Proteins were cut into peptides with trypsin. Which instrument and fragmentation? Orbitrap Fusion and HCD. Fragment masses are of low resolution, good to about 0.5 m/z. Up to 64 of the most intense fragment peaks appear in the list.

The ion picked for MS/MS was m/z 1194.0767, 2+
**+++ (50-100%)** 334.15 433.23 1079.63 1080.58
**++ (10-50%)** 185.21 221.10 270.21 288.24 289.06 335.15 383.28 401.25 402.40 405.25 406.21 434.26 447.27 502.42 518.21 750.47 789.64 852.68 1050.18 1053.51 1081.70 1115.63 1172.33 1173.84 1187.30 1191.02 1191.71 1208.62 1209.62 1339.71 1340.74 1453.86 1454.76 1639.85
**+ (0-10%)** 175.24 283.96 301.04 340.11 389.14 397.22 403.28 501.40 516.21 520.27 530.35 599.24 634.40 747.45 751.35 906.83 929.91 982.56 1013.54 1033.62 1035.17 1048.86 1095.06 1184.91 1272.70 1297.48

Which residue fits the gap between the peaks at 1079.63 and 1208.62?
Measured gap 128.99 versus residue mass 129.04: a match to glutamate (E).

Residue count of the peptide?
The peptide has 20 residues.

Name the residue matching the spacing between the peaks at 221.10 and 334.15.
The separation is 113.05, consistent with leucine or isoleucine (L/I) at residue mass 113.08.

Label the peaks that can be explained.
- 175.24: y1 +R
- 288.24: y2 +L
- 401.25: y3 +L
- 530.35: y4 +E
- 750.47: y6 +GY
- 982.56: y8 +MT
- 1079.63: y9 +P
- 1208.62: y10 +E
- 1339.71: y11 +M
- 1453.86: y12 +N
- 1639.85: y13 +W
- 221.10: b2 +YG
- 334.15: b3 +L
- 433.23: b4 +V
- 270.21: y2-H2O
- 383.28: y3-H2O
- 405.25: a4
- 1184.91: parent-H2O++
- 434.26: b4 13C
- 751.35: y6 13C
- 1080.58: y9 13C
- 1340.74: y11 13C
- 1454.76: y12 13C

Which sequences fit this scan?
YGLVISDWNMEPMTGYELLR (prob. 99%)

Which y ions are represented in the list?
y1, y2, y3, y4, y6, y8, y9, y10, y11, y12 and y13.

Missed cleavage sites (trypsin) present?
Missed cleavages: none.

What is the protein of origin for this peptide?
Response regulator (BK022_06525, A0A1S1P7M1), residues 52 to 71.

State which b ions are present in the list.
b2, b3 and b4.